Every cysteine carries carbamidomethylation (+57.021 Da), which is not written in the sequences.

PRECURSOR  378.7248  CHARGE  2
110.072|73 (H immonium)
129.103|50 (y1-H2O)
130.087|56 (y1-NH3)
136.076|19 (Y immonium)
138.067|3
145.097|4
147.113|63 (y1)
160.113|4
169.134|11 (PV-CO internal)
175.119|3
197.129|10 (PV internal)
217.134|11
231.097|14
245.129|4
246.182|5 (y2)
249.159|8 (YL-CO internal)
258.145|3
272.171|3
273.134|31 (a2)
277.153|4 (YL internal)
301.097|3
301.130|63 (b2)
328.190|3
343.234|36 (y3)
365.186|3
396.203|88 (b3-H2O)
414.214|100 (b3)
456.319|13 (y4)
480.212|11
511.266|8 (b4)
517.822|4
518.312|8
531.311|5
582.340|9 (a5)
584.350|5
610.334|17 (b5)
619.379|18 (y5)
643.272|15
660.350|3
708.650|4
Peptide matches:
- HYLPVK (likely, 80%)
- HYIPVK (unlikely, 20%)
Measured neutral mass: 755.435 Da

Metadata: Origin (species): Homo sapiens. Which fragmentation method? HCD.